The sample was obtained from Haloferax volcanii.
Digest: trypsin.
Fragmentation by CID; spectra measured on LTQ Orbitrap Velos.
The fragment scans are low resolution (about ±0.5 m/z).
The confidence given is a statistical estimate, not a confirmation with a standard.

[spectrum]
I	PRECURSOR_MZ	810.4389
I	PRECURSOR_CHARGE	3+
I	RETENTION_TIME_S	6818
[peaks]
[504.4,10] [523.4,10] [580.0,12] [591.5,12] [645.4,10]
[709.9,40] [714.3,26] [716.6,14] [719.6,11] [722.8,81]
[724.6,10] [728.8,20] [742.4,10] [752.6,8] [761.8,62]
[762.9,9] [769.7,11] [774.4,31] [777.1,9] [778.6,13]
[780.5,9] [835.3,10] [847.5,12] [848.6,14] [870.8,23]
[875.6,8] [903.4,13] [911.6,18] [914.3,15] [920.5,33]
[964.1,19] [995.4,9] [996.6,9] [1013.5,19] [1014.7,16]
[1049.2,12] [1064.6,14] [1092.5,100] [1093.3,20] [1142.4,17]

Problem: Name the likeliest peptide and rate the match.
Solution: ADPRYETIVLPVGSGLAVSTRVE (very high)

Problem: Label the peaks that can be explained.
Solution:
504.4 → y4+
523.4 → b9++
580.0 → b10++
591.5 → y5+
714.3 → b6-H2O+
742.4 → y15++
778.6 → b15++
835.3 → b16++
870.8 → b17++
914.3 → y18++
920.5 → b18++
995.4 → y19++
1092.5 → b21++

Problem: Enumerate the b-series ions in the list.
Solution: b9, b10, b15, b16, b17, b18 and b21.